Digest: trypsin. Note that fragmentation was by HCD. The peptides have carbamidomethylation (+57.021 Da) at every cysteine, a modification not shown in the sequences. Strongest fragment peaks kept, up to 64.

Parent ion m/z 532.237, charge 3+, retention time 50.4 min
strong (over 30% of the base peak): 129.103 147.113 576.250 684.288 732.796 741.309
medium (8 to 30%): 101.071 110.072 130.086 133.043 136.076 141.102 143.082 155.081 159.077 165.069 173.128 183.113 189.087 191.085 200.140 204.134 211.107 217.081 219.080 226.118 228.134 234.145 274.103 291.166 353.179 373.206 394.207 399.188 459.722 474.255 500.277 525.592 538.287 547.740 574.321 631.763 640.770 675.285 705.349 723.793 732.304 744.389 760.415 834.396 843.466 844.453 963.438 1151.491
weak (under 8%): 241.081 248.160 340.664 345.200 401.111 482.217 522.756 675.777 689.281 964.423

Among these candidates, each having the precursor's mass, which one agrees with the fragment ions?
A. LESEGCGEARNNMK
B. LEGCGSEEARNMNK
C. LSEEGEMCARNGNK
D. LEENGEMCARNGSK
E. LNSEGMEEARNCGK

Option: E; peptide: LNSEGMEEARNCGK.

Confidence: almost certain, 99%
Identified fragments: 129.103 -> y1-H2O, 130.086 -> y1-NH3, 133.043 -> imm. C(cam), 147.113 -> y1, 189.087 -> internal SE-CO, 200.140 -> a2, 204.134 -> y2, 211.107 -> b2-NH3, 217.081 -> internal SE, 228.134 -> b2, 274.103 -> internal SEG, 353.179 -> y6 2+, 482.217 -> y8 2+, 547.740 -> y9 2+, 576.250 -> y10 2+, 631.763 -> y11-H2O 2+, 640.770 -> y11 2+, 675.285 -> y12-H2O 2+, 675.777 -> y12-NH3 2+, 684.288 -> y12 2+, 705.349 -> y6, 732.304 -> y13-H2O 2+, 732.796 -> y13-NH3 2+, 741.309 -> y13 2+, 834.396 -> y7, 963.438 -> y8, 1151.491 -> y10